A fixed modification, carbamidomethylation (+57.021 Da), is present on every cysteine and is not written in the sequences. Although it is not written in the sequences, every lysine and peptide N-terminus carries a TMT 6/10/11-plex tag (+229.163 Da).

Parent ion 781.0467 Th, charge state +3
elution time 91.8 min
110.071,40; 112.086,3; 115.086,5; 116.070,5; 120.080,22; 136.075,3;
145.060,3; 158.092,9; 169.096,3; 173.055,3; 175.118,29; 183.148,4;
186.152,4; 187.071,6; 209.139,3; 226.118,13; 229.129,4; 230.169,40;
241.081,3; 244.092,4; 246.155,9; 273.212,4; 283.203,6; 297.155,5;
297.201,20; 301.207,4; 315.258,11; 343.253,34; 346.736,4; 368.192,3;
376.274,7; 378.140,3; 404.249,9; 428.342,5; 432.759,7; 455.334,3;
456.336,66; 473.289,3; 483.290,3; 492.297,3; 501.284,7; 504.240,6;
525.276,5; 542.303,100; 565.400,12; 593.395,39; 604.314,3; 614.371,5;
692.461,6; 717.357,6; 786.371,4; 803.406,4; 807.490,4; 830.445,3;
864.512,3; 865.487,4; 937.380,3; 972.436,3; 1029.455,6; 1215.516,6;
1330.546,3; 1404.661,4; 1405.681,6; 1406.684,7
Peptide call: ILHVN(deam)GFN(deam)GEGGEEDPQAAR (99%)
Modified residues: deamidation on N5 and deamidation on N8; Molecular formula: C97[13C]4H154N27[15N]O36; Calculated mass: 2340.1185 Da; Precursor error: -0.1 ppm; Backbone bonds with an ion: 14 of 19; Measured neutral mass: 2340.118 Da
Assignments: 110.071: immonium H; 112.086: immonium R-NH3; 120.080: immonium F; 145.060: internal N(deam)G-CO; 158.092: y1-NH3; 173.055: internal N(deam)G; 175.118: y1; 187.071: internal GE; 226.118: internal PQ; 229.129: y2-NH3; 230.169: cleaved tag; 244.092: internal GEG; 246.155: y2; 297.155: internal PQA; 297.201: b3 2+; 315.258: a1; 343.253: b1; 346.736: b4 2+; 368.192: internal PQAA; 404.249: b5 2+; 428.342: a2; 432.759: b6 2+; 456.336: b2; 525.276: y5-NH3; 542.303: y5; 565.400: a3; 593.395: b3; 692.461: b4; 786.371: y7; 807.490: b5; 864.512: b6; 972.436: y9; 1029.455: y10; 1215.516: y12; 1330.546: y13

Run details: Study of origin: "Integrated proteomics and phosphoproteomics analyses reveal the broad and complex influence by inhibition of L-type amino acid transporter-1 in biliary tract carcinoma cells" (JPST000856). Taxonomy: Homo sapiens. Conditions of this sample: strain: HuCCT1; material: biliary tract cancer cells; extract: whole proteome. The peptides come from proteins digested with trypsin. Spectrometer: Q Exactive.